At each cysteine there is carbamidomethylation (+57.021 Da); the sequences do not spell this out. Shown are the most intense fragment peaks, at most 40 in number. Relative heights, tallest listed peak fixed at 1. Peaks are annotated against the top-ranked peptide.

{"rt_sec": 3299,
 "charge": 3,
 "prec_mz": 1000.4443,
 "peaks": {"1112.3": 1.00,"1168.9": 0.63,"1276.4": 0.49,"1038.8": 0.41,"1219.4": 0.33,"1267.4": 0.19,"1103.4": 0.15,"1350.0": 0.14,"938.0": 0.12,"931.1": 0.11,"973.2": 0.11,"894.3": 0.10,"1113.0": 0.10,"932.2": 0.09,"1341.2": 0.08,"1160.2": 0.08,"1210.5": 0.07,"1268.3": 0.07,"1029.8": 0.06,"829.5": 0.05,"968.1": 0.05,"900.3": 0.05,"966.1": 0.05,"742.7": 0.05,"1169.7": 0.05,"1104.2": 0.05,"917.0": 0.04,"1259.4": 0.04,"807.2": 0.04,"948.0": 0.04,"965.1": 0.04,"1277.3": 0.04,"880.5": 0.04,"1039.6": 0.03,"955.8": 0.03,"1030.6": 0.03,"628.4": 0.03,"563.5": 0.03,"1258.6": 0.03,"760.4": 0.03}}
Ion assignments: {"829.5": "y6", "742.7": "y12++", "880.5": "y14++", "931.1": "y15++", "1038.8": "y17++", "1112.3": "y18++", "1168.9": "y19++", "1276.4": "y21++", "1350.0": "y22++", "938.0": "y23+++", "1267.4": "y21-H2O++", "894.3": "y22-H2O+++", "760.4": "b7-NH3", "965.1": "b17-H2O++", "1103.4": "y18-H2O++ or y18-NH3++", "1219.4": "y20++ or b21++"}
Top candidate: STLM[+15.9949]NTLFNTTFETEEASHHEECVR, 0.99
Elemental formula: C125H191N35O47S2; Mass error: +1.3 ppm; Matched intensity: 75%; Cleavages seen: 10 of 24; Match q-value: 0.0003; Neutral mass: 2998.311 Da; Stretches of unproven order: S1-T2, N5-T6, N9-T10, F12-E13, T14-H19, H20-R25

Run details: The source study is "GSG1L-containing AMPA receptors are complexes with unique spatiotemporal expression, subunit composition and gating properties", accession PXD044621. The sample analysed here came from Rattus norvegicus. The sample: material: brain membranes; extract: affinity purified protein complexes, in-gel tryptic digest. Peptides were produced with trypsin as the protease. The measurements were made on LTQ Orbitrap Elite. Expect fragment mass errors of up to 0.5 m/z.